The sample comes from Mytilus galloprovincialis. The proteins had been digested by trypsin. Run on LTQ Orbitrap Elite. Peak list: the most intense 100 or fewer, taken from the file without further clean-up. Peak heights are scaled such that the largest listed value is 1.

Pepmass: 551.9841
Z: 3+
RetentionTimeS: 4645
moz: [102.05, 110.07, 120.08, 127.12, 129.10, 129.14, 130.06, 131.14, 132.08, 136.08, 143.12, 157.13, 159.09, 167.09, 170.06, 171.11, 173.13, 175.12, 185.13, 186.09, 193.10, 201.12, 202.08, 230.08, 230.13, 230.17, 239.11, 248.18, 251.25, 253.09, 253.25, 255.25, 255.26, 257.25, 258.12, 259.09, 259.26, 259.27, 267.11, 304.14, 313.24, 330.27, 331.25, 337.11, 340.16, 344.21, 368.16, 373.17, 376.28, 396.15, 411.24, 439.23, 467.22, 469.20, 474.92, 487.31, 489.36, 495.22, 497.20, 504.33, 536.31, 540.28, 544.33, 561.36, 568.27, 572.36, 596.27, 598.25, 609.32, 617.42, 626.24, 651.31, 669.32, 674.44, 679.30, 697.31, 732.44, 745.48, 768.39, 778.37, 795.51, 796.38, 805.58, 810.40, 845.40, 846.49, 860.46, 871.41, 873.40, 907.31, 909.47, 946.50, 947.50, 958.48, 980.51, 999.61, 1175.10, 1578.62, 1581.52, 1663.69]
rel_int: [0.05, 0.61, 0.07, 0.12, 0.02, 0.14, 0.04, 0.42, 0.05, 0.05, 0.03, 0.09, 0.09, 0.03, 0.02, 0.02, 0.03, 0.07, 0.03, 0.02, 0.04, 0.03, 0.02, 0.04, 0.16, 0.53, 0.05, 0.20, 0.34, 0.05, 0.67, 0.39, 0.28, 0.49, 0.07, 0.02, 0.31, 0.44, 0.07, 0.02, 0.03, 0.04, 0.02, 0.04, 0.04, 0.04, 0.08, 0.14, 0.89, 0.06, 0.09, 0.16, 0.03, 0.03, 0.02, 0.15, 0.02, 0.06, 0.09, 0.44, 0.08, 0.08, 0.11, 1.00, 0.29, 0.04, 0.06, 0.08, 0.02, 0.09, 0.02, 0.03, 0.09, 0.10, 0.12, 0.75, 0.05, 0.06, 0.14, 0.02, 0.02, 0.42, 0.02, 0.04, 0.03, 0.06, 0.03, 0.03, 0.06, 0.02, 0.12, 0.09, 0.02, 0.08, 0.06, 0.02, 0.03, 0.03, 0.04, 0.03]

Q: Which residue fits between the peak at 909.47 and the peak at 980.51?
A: Difference 71.04, in line with alanine (A) (residue mass 71.04).

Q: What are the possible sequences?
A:
* VTTHEEVLAIGQK[+229.1629] (very high, 99%)

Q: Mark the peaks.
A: {"376.28": "y1", "504.33": "y2", "561.36": "y3", "674.44": "y4", "745.48": "y5", "201.12": "b2", "439.23": "b4", "568.27": "b5", "697.31": "b6", "796.38": "b7", "909.47": "b8", "980.51": "b9", "487.31": "y2-NH3", "544.33": "y3-NH3", "679.30": "b6-H2O", "778.37": "b7-H2O", "173.13": "a2", "411.24": "a4", "540.28": "a5", "669.32": "a6", "768.39": "a7", "143.12": "int(IG-CO)", "157.13": "int(LA-CO)", "171.11": "int(IG)", "185.13": "int(LA)", "186.09": "int(GQ)", "239.11": "int(TH)", "259.09": "int(EE)", "267.11": "int(HE)", "340.16": "int(TTH)", "368.16": "int(THE)", "396.15": "int(HEE)", "469.20": "int(TTHE)", "495.22": "int(HEEV)", "497.20": "int(THEE)", "102.05": "E immonium", "110.07": "H immonium", "230.17": "whole tag", "127.12": "reporter ion", "129.14": "reporter ion", "131.14": "reporter ion"}

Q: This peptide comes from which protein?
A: Purine nucleoside phosphorylase (MGAL_10B042013, A0A8B6BZ66), residues 294 to 306.

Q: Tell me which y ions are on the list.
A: y1, y2, y3, y4 and y5.

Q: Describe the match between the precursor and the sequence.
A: Calculated m/z 551.9840 implies an error of +0.3 ppm.